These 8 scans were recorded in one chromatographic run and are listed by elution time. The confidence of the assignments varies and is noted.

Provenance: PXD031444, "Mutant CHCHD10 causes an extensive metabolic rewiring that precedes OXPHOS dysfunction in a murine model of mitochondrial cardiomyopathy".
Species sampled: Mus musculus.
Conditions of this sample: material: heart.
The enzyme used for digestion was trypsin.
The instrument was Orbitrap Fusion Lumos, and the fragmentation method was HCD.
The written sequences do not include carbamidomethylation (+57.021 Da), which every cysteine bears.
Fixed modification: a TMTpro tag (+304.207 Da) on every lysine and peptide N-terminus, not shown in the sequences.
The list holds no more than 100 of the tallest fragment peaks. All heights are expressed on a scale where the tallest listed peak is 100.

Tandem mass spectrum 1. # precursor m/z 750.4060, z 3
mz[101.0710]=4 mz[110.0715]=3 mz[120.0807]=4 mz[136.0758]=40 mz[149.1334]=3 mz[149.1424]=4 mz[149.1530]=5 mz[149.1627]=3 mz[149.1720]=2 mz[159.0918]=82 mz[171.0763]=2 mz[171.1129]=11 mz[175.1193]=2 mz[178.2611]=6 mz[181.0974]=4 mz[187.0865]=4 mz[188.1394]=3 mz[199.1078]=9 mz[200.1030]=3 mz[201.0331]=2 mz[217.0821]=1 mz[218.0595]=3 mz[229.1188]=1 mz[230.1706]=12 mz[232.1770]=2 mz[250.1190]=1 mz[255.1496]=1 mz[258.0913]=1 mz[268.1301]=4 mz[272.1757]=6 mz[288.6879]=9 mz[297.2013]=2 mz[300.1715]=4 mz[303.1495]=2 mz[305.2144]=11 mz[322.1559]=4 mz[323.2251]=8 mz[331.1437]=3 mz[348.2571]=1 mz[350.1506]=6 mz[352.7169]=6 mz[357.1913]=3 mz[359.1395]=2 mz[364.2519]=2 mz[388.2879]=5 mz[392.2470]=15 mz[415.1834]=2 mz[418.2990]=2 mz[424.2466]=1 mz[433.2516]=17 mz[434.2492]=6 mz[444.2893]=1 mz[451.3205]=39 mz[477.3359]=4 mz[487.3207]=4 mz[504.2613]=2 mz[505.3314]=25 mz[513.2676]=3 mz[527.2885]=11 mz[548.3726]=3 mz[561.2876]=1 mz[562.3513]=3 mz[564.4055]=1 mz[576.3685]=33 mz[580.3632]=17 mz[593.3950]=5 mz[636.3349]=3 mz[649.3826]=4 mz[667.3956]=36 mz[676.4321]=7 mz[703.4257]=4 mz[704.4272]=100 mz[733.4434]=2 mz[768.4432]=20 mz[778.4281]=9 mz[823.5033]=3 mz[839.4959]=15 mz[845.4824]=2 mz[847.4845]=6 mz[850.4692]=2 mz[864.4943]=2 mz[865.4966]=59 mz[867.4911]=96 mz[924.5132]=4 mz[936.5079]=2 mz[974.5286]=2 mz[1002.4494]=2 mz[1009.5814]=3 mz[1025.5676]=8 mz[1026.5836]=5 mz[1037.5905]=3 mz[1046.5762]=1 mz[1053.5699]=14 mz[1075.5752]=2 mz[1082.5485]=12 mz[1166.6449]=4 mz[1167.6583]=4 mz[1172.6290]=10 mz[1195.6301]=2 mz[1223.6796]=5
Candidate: SIAQYWLGCPTSEK picked at isotope +1
Reliability: 99%
Elemental formula: C89[13C]14H160N20[15N]4O29S | Cleavages seen: 13 of 13 | Protein: Vitronectin (Vtn, P29788) | Order not shown by the fragments: none
Peak labels: imm Q (101.0710), imm Y (136.0758), imm W (159.0918), internal LG (171.1129), internal PT-H2O (181.0974), internal PT (199.1078), internal AQ (200.1030), internal SE (217.0821), internal GC (218.0595), internal CP (258.0913), internal WL-CO (272.1757), internal WL (300.1715), tag ion (305.2144), internal YW-CO (322.1559), internal LGC (331.1437), internal YW (350.1506), internal WLG (357.1913), internal CPT (359.1395), a1 (364.2519), b1 (392.2470), internal PTSE (415.1834), y5-H2O++ (424.2466), y5++ (433.2516), y1 (451.3205), a2 (477.3359), b2-H2O (487.3207), y6-H2O++ (504.2613), b2 (505.3314), y6++ (513.2676), a3 (548.3726), y2-H2O (562.3513), b3 (576.3685), y2 (580.3632), y3-H2O (649.3826), y3 (667.3956), a4 (676.4321), b4 (704.4272), y4 (768.4432), a5 (839.4959), y5-H2O (847.4845), b5-NH3 (850.4692), y5 (865.4966), b5 (867.4911), b6 (1053.5699), y7 (1082.5485), b7 (1166.6449), b7 13C (1167.6583), y8 (1195.6301), b8 (1223.6796)

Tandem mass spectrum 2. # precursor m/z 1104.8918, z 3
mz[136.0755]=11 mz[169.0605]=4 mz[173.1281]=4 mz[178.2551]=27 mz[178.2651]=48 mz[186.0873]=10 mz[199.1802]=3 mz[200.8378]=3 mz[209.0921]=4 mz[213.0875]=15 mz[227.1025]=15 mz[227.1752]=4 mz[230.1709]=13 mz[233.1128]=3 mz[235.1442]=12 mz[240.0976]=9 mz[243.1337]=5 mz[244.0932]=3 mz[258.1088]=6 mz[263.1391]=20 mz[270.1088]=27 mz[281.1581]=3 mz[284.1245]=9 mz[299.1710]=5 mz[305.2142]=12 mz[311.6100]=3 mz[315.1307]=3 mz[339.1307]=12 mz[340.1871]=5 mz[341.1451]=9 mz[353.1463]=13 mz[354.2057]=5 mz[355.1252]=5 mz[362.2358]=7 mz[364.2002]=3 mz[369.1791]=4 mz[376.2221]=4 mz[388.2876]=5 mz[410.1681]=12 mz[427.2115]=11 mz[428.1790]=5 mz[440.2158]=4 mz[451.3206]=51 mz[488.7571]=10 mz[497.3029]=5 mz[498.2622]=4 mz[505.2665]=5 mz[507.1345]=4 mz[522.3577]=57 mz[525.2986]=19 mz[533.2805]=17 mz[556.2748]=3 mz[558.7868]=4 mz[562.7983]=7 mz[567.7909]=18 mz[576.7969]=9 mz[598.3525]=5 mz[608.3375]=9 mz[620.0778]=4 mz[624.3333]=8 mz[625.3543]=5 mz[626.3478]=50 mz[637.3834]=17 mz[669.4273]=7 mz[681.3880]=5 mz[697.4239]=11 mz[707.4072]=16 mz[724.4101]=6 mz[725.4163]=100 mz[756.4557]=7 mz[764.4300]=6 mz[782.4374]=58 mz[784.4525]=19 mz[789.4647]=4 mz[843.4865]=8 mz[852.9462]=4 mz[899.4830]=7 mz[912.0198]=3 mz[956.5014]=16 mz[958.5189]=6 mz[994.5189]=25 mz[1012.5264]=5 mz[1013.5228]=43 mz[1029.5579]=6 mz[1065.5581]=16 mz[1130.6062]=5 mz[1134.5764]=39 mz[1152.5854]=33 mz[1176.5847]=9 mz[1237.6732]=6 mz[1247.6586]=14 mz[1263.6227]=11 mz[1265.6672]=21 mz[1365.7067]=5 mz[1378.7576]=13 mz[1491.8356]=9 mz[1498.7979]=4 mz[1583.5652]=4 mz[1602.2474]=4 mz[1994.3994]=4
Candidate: GYTVGPDASIILGQEQDSYGGDFDAK picked at isotope +1
Reliability: 95%
Elemental formula: C134[13C]14H225N31[15N]4O50 | Cleavages seen: 20 of 25 | Protein: C-reactive protein (Crp, P14847) | Order not shown by the fragments: P6-D7, G13-D17
Peak labels: imm Y (136.0755), internal GQ (186.0873), internal II-CO (199.1802), internal PD (213.0875), internal II (227.1752), internal QE-H2O (240.0976), internal QD (244.0932), internal QE (258.1088), internal GPD (270.1088), internal PDA (284.1245), internal LGQ (299.1710), tag ion (305.2142), internal GQE (315.1307), internal GPDA (341.1451), b1 (362.2358), internal VGPD (369.1791), y1 (451.3206), a2 (497.3029), y7-H2O++ (498.2622), y2 (522.3577), b2 (525.2986), a3 (598.3525), b3-H2O (608.3375), b3 (626.3478), y3 (637.3834), a4 (697.4239), b4-H2O (707.4072), b4 (725.4163), b5-H2O (764.4300), b5 (782.4374), y4 (784.4525), y5 (899.4830), y6 (956.5014), b7 (994.5189), y7 (1013.5228), b8 (1065.5581), b9-H2O (1134.5764), b9 (1152.5854), y8 (1176.5847), a10 (1237.6732), b10-H2O (1247.6586), y9 (1263.6227), b10 (1265.6672), b11 (1378.7576), b12 (1491.8356)

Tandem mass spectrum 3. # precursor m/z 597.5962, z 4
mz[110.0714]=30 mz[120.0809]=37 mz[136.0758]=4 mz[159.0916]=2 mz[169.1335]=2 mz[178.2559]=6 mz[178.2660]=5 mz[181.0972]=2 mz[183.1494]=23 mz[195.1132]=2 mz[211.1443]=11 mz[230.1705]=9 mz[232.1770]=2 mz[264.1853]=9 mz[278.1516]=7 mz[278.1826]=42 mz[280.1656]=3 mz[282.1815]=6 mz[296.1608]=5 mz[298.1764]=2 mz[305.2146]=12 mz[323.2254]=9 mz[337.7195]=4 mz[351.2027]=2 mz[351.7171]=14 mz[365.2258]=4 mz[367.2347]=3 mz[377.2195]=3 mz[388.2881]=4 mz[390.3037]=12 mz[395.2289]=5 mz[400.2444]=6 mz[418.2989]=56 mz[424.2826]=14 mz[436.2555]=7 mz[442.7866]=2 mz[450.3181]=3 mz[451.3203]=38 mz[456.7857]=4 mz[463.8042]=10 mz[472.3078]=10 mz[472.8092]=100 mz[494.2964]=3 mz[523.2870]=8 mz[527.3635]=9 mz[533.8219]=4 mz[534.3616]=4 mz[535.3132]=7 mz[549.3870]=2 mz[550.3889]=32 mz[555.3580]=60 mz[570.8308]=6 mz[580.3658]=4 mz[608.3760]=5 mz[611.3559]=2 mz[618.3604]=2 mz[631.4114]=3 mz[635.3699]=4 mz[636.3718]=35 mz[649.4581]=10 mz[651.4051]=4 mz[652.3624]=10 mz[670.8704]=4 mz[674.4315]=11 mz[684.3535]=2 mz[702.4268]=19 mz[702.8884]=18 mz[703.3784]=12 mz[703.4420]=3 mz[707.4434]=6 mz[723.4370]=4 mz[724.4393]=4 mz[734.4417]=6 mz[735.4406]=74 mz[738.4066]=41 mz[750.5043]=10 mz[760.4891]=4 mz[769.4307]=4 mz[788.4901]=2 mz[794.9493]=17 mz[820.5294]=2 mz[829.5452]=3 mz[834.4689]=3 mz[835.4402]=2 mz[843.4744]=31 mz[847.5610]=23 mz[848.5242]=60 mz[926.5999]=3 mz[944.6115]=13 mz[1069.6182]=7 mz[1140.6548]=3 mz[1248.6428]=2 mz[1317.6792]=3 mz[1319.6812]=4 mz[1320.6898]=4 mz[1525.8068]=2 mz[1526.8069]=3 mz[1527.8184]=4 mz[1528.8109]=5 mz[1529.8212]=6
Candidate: no peptide assigned

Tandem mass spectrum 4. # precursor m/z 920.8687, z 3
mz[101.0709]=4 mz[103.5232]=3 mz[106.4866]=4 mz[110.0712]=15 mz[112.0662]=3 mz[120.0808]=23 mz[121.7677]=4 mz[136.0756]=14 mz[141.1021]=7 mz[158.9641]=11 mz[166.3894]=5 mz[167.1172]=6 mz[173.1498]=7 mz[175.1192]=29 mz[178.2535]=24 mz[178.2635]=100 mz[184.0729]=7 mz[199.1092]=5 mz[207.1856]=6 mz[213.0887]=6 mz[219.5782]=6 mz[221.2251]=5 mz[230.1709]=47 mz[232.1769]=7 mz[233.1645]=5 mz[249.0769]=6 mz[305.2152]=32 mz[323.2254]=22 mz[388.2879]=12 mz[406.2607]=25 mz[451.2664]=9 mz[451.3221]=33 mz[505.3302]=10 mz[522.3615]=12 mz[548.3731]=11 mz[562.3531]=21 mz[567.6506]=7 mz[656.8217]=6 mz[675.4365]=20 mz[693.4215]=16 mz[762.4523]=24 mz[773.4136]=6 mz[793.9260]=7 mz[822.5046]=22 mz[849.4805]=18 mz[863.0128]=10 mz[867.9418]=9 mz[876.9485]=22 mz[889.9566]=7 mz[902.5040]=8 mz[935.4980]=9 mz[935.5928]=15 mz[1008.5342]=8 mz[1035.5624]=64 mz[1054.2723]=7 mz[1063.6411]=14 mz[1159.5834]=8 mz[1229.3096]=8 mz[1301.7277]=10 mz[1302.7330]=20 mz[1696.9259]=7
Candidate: TVGLFLQGGKDWSPTLYIR picked at isotope +1
Reliability: 99%
Elemental formula: C117[13C]14H205N27[15N]4O33 | Cleavages seen: 12 of 18 | Protein: Glycerol-3-phosphate dehydrogenase, mitochondrial (Gpd2, Q64521) | Order not shown by the fragments: G8-D11, P14-L16, Y17-I18
Peak labels: imm Q (101.0709), imm F (120.0808), imm Y (136.0756), y1 (175.1192), tag ion (305.2152), b1 (406.2607), y3 (451.2664), b2 (505.3302), b3 (562.3531), b4 (675.4365), y6 (762.4523), b5 (822.5046), y7 (849.4805), b11++ (863.0128), b6 (935.5928), y8 (1035.5624), b7 (1063.6411), y12 (1696.9259)

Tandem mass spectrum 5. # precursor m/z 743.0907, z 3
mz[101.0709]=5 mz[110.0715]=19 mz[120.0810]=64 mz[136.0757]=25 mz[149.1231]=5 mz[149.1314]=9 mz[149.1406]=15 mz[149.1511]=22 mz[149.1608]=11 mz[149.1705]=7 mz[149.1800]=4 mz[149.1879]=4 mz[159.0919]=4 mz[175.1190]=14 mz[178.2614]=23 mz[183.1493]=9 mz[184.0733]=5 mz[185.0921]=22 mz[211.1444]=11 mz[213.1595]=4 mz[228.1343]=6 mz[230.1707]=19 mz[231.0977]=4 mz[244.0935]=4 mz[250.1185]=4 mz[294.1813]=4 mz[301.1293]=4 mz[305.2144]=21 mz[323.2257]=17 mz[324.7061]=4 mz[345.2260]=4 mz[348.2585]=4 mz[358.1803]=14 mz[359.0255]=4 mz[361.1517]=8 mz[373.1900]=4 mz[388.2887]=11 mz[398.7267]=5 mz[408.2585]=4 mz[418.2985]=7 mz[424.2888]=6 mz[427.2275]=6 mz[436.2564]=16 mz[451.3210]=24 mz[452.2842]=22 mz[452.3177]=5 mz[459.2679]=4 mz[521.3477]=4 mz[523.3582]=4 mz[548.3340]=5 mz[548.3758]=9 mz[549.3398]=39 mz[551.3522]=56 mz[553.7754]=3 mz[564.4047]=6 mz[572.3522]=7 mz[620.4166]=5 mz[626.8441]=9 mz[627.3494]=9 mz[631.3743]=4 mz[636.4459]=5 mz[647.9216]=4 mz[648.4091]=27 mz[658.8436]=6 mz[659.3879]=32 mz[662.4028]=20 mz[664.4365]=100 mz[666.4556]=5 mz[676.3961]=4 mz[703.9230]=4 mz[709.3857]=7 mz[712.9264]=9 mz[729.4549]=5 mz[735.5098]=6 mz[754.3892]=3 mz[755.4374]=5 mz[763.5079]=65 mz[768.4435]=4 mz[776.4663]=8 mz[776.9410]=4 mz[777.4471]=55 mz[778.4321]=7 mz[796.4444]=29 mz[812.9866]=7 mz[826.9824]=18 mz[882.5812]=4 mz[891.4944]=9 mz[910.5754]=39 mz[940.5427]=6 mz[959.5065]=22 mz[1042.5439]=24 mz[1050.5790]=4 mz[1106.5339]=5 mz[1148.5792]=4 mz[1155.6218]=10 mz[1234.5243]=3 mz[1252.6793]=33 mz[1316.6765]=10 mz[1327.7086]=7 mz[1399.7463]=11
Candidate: FVLVFPLM[+15.9949]YHSLNGIR picked at isotope +1
Reliability: 99%
Elemental formula: C100[13C]7H165N23[15N]2O24S | Cleavages seen: 13 of 15 | Protein: Succinate dehydrogenase cytochrome b560 subunit, mitochondrial (Sdhc, Q9CZB0) | Order not shown by the fragments: P6-L7, G14-I15
Peak labels: imm H (110.0715), imm F (120.0810), imm Y (136.0757), y1 (175.1190), internal PL-CO (183.1493), internal PL (211.1444), internal VL (213.1595), internal LN (228.1343), internal YH (301.1293), tag ion (305.2144), y3 (345.2260), internal PLM[+15.9949] (358.1803), y7++ (398.7267), a1 (424.2888), b1 (452.2842), y4 (459.2679), a2 (523.3582), b2 (551.3522), y9++ (553.7754), y5 (572.3522), y11-CH4SO++ (626.8441), y11-CH4SO++ 13C (627.3494), a3 (636.4459), y11++ (658.8436), y6 (659.3879), b3 (664.4365), a4 (735.5098), b4 (763.5079), y7-H2O (778.4321), y7 (796.4444), a5 (882.5812), b5 (910.5754), y8 (959.5065), y9-CH4SO (1042.5439), y9 (1106.5339), y10-CH4SO (1155.6218), y11-CH4SO (1252.6793), y11 (1316.6765), y12-CH4SO (1399.7463)

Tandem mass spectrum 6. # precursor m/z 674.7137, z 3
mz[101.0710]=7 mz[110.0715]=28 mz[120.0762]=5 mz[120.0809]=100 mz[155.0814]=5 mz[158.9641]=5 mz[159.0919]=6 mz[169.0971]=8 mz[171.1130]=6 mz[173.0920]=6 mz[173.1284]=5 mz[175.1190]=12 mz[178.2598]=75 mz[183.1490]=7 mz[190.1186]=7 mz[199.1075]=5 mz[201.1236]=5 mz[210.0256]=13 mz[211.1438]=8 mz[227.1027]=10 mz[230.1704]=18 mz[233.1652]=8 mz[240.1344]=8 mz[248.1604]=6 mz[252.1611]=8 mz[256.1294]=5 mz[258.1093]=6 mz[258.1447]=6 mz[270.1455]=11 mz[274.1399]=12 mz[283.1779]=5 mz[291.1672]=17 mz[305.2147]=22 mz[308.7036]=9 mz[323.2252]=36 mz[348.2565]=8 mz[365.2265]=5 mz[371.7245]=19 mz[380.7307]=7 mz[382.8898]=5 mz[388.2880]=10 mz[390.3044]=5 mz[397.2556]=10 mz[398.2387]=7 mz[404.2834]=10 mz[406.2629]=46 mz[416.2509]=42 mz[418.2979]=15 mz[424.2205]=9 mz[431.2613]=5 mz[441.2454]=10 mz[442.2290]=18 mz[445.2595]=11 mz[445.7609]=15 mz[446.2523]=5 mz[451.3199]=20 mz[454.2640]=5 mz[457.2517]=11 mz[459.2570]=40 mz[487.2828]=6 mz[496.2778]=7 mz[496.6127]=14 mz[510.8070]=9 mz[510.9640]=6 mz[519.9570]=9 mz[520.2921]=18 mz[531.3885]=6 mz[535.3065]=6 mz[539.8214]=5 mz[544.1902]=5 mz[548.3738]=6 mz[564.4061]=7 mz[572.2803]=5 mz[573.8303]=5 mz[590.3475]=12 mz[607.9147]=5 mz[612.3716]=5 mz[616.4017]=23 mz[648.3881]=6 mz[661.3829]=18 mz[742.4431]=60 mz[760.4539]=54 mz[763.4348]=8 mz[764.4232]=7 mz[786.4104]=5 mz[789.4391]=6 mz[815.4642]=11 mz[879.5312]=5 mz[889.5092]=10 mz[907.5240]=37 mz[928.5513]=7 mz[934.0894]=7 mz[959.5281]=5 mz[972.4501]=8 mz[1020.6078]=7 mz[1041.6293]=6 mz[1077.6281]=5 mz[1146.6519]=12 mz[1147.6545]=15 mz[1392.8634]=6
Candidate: unassigned

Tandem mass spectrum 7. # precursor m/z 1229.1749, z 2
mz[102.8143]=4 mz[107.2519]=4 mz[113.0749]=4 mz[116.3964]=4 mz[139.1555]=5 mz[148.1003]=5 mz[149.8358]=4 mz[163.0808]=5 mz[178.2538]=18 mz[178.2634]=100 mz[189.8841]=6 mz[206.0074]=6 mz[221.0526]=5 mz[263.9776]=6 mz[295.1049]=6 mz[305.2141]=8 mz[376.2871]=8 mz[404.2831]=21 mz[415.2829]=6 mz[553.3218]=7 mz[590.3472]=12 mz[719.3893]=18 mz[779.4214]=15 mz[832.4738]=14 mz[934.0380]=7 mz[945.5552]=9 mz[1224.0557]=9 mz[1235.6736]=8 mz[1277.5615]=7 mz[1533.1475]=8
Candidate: VADELLFEELLTPEGAHIR picked at isotope +1
Reliability: 90%
Elemental formula: C105[13C]7H179N25[15N]2O34 | Cleavages seen: 8 of 18 | Protein: Spectrin alpha chain, erythrocytic 1 (Spta1, P08032) | Order not shown by the fragments: A2-D3, F7-E8, E9-T12, P13-E14, G15-R19
Peak labels: tag ion (305.2141), a1 (376.2871), b1 (404.2831), y5 (553.3218), b3 (590.3472), b4 (719.3893), y7 (779.4214), b5 (832.4738), b6 (945.5552), y11 (1235.6736)

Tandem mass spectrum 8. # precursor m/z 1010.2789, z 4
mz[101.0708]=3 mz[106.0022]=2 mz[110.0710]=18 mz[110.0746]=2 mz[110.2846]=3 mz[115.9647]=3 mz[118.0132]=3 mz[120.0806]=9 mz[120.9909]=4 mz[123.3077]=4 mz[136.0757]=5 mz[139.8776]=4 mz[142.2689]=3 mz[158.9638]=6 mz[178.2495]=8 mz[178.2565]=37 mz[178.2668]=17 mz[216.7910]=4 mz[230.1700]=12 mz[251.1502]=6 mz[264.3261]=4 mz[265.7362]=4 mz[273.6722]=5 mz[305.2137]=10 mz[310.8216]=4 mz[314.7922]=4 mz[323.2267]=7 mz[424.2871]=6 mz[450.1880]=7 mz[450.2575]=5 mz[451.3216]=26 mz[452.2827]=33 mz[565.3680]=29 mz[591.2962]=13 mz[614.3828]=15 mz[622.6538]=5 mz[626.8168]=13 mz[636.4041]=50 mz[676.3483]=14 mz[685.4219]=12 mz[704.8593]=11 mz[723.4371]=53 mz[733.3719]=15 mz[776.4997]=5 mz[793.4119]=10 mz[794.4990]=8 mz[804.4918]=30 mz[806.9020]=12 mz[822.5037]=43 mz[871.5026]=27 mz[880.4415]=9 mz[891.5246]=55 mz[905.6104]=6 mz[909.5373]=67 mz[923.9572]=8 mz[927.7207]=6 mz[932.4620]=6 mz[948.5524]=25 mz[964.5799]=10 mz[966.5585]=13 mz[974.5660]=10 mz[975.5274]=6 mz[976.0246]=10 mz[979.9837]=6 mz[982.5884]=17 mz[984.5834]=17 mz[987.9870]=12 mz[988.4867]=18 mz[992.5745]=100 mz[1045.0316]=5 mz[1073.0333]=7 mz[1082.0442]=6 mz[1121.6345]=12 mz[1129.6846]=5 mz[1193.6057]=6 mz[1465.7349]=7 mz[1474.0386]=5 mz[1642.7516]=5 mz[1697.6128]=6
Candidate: FRQDSNEAVGGFFSQIGQLYMVHHLWAYK picked at isotope +1
Reliability: 99%
Elemental formula: C175[13C]14H276N44[15N]4O48S | Cleavages seen: 19 of 28 | Protein: Glioblastoma amplified sequence (Nipsnap2, Q7TMG8) | Order not shown by the fragments: R2-E7, Q18-L19, Y20-H23
Peak labels: imm Q (101.0708), imm H (110.0710), imm F (120.0806), imm Y (136.0757), tag ion (305.2137), a1 (424.2871), y1 (451.3216), b1 (452.2827), b7++ (591.2962), y2 (614.3828), b8++ (626.8168), b9++ (676.3483), y3 (685.4219), b10++ (704.8593), b11++ (733.3719), b12++ (806.9020), y4 (871.5026), b13++ (880.4415), b14++ (923.9572), y13++ (975.5274), y13++ 13C (976.0246), y5 (984.5834), b15++ (987.9870), b15++ 13C (988.4867), b17++ (1073.0333), y6 (1121.6345), b19++ (1193.6057), b11 (1465.7349)